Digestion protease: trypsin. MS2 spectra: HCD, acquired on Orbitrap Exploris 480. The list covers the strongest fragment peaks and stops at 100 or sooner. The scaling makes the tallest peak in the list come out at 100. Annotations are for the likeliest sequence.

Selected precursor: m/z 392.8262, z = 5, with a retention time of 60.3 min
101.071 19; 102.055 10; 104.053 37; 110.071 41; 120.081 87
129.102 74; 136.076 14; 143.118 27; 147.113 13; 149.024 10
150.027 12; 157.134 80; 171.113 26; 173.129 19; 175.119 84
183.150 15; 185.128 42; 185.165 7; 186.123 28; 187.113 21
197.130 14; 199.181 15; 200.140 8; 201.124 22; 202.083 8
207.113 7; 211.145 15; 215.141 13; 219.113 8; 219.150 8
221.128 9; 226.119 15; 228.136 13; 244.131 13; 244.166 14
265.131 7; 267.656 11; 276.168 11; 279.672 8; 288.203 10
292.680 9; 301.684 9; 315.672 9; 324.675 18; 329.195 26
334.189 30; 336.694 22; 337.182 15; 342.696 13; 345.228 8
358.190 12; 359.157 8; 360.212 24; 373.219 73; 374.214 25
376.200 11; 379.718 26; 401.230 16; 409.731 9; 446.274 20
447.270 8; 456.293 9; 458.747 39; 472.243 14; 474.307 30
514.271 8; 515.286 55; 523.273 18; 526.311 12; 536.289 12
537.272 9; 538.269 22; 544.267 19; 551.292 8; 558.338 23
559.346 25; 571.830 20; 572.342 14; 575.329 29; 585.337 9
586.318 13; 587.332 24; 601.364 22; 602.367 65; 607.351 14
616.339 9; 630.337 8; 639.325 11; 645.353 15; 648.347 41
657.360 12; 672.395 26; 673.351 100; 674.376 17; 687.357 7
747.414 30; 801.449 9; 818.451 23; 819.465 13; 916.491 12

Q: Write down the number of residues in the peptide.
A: 18 amino acid residues.

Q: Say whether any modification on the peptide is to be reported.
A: No reportable modification.

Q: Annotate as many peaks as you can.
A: y1 +R = 175.119; y2 +T = 276.168; y3 +P = 373.219; y3(2+) = 187.113; y5 +GK = 558.338; y5(2+) = 279.672; y6 +D = 673.351; y6(2+) = 337.182; y7 +K = 801.449; y7(2+) = 401.230; y8 +D = 916.491; y8(2+) = 458.747; y9(2+) +I = 515.286; y10(2+) +I = 571.830; y11(2+) +A = 607.351; b2 +PV = 197.130; b3 +H = 334.189; b4 +L = 447.270; b5(2+) +S = 267.656; b6 +N = 648.347; b6(2+) = 324.675; b7 +V = 747.414; b7(2+) = 374.214; b8 +A = 818.451; b8(2+) = 409.731; b6-18 = 630.337; b6-18(2+) = 315.672; internal DKD = 359.157; internal IDKD = 472.243; H immonium = 110.071

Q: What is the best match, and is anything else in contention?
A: PVHLSNVAIIDKDGKPTR
Estimated confidence: 99%

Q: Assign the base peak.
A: m/z 673.351: y6, the last 6 residues (DGKPTR), charge 1+.

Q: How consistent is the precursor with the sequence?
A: Theoretical m/z 392.8253; mass error +2.3 ppm.